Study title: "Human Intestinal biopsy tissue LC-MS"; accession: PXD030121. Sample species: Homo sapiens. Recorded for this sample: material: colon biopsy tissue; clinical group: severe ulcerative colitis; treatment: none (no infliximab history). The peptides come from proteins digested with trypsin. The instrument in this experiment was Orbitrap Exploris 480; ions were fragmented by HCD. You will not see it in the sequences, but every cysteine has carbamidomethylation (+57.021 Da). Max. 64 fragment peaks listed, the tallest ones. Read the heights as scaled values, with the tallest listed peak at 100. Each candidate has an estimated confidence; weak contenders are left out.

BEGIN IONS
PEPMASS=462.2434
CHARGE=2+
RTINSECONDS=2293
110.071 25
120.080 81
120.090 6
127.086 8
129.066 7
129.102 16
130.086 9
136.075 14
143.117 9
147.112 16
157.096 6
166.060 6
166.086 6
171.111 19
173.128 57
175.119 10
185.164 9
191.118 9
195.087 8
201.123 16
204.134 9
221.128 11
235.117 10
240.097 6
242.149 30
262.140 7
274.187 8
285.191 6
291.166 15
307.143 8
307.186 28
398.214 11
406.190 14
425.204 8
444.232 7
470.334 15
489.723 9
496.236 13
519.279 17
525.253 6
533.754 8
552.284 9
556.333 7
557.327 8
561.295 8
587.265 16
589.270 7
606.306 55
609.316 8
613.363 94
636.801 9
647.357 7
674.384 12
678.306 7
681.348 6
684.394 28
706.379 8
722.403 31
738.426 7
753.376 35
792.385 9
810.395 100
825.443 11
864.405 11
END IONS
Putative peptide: LGFSLDSGK [leaning, 75%]; alternatively LGFSIDSGK [doubtful, 25%]
Labelled peaks under the best match:
y1 147.112
y2 204.134
y3 291.166
y4 406.190
y5 519.279
y6 606.306
y7 753.376
y8 810.395
b2 171.111
y1-H2O 129.102
y1-NH3 130.086
y4-NH3^2+ 195.087
y8-H2O 792.385
a2 143.117
imm. F 120.080